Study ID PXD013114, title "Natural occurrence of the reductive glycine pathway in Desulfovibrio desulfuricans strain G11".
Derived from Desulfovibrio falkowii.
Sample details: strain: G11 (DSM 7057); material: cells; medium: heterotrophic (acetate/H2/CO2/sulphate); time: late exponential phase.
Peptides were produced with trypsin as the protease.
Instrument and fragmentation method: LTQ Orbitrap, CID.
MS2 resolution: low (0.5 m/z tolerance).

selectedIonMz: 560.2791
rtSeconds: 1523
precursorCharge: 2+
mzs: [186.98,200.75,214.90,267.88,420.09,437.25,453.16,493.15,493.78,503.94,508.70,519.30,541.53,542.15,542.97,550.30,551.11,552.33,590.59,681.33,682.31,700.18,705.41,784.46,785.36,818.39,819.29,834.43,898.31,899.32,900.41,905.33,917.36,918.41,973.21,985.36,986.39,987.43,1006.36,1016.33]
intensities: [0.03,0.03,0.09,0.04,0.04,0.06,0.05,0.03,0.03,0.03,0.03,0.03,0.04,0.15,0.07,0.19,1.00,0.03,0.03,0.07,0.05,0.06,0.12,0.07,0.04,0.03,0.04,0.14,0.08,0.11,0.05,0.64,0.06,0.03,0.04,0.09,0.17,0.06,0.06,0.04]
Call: LTAEDAVSGEK
Probability correct: 0.99
Molecular formula: C46H78N12O20
Precursor error: -1.7 ppm
Matched intensity: 57%
Protein match: FAD-dependent oxidoreductase (Defa_00580, A0ABQ0E4D7)
Position in protein: 325-335
Neutral mass: 1118.544 Da
Matched peaks:
420.09 y4+
519.30 y5+
705.41 y7+
834.43 y8+
905.33 y9+
453.16 y9++
1006.36 y10+
214.90 b2+
700.18 b7+
973.21 b10+
186.98 a2+
551.11 precursor-H2O++